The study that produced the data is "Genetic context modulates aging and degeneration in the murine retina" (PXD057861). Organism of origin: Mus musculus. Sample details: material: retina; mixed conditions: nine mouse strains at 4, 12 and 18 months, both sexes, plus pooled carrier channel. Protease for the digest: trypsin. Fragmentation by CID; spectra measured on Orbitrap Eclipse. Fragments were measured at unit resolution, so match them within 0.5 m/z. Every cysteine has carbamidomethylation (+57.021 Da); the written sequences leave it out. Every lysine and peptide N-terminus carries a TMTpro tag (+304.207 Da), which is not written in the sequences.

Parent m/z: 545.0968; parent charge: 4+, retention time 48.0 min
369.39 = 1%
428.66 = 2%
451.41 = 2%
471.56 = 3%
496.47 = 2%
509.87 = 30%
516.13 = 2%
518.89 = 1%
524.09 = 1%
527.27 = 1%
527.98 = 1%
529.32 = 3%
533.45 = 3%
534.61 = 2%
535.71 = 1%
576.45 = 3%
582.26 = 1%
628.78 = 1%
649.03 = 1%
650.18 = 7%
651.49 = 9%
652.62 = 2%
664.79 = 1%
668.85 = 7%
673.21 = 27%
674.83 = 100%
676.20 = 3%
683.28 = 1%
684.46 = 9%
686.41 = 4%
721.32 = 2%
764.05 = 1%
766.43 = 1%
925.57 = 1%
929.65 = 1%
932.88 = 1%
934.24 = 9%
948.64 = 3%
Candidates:
#1 KLKEDAEK	confident
Mods: only the fixed ones
Calculated monoisotopic mass: 2176.3573 Da
Explained intensity: 20%
Cleavages seen: 4 of 7
Source protein: Guanine nucleotide-binding protein G(t) subunit alpha-1 (Gnat1, P20612)
Position in protein: 18-25
Observed mass: 2176.358 Da
Residues whose order the peaks leave open: K1-E4
Ion assignments:
369.39 = 1% <none>
428.66 = 2% <none>
451.41 = 2% <none>
471.56 = 3% <b(4)^3>
496.47 = 2% <none>
509.87 = 30% <b(5)^3>
516.13 = 2% <none>
518.89 = 1% <none>
524.09 = 1% <none>
527.27 = 1% <none>
527.98 = 1% <none>
529.32 = 3% <none>
533.45 = 3% <b(6)^3>
534.61 = 2% <none>
535.71 = 1% <none>
576.45 = 3% <b(7)^3>
582.26 = 1% <none>
628.78 = 1% <none>
649.03 = 1% <none>
650.18 = 7% <none>
651.49 = 9% <y(3)>
652.62 = 2% <y(3) isotope>
664.79 = 1% <none>
668.85 = 7% <none>
673.21 = 27% <none>
674.83 = 100% <none>
676.20 = 3% <none>
683.28 = 1% <none>
684.46 = 9% <none>
686.41 = 4% <none>
721.32 = 2% <none>
764.05 = 1% <none>
766.43 = 1% <none>
925.57 = 1% <none>
929.65 = 1% <none>
932.88 = 1% <none>
934.24 = 9% <none>
948.64 = 3% <none>